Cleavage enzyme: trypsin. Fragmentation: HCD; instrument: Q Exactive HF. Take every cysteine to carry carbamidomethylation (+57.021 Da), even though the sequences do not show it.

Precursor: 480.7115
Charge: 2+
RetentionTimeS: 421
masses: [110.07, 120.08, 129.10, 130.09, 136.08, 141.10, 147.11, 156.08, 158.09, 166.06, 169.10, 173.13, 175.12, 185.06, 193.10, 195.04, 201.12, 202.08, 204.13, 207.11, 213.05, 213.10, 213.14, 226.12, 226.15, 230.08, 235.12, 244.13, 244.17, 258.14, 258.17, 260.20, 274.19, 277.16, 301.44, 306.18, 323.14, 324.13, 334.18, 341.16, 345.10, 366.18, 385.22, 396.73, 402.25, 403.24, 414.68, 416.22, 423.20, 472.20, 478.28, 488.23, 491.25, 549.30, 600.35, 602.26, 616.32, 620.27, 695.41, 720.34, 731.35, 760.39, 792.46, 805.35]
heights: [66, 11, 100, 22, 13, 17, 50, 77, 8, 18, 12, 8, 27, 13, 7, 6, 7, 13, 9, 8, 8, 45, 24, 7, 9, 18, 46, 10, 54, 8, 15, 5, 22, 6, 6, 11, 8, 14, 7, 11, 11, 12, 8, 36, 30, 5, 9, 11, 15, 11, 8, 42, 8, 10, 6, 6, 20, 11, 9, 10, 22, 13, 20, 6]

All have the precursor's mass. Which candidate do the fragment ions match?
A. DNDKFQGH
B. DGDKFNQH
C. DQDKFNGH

DNDKFQGH, labeled A. For the b and y ions, the match counts are 12 for A, 3 for B and 4 for C.

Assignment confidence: 99%
Labelled peaks: 110.07 = Imm-H, 120.08 = Imm-F, 156.08 = y1, 202.08 = a2, 213.05 = b2-NH3, 213.10 = y2, 230.08 = b2, 324.13 = y3-NH3, 341.16 = y3, 345.10 = b3, 366.18 = y6++, 414.68 = y7-NH3++, 423.20 = y7++, 472.20 = precursor-NH3++, 488.23 = y4, 602.26 = b5-H2O, 616.32 = y5, 620.27 = b5, 731.35 = y6, 805.35 = b7